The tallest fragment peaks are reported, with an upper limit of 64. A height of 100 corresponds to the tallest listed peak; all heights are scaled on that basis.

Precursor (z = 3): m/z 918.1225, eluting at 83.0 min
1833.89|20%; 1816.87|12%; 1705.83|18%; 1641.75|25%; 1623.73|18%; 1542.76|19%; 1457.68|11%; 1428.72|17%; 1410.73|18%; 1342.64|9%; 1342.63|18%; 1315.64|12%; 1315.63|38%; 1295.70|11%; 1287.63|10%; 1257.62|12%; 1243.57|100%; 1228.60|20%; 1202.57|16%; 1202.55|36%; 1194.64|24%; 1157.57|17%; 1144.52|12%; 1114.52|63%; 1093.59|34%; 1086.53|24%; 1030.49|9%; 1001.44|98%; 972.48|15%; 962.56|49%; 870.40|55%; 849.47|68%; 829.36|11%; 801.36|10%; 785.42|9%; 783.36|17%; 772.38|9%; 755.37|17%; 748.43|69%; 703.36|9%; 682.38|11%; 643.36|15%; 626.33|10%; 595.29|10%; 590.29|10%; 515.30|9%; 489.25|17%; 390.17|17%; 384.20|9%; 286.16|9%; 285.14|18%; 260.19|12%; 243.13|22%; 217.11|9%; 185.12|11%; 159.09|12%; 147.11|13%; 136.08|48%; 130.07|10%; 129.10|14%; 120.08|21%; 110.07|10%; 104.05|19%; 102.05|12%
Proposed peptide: HFVLEEDMLEVDTTMLTPYEVLK, probability 99%
Molecular formula: C124H194N26O40S2
Calculated mass: 2751.3387 Da
Share of listed intensity explained: 60%
Backbone bonds with an ion: 16 of 22
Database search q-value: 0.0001
Neutral mass: 2751.346 Da
Stretches of unproven order: H1-F2, L4-E5, P18-L22
Assignments: 147.11 y(1); 748.43 y(6); 849.47 y(7); 962.56 y(8); 1093.59 y(9); 1194.64 y(10); 1295.70 y(11); 1410.73 y(12); 285.14 b(2); 384.20 b(3); 626.33 b(5); 755.37 b(6); 870.40 b(7); 1001.44 b(8); 1114.52 b(9); 1243.57 b(10); 1342.64 b(11); 1641.75 b(14)-H2O; 1086.53 a(9); 243.13 int. LE; 102.05 imm E; 104.05 imm M; 110.07 imm H; 120.08 imm F; 136.08 imm Y

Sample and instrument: The peptides result from digestion with trypsin.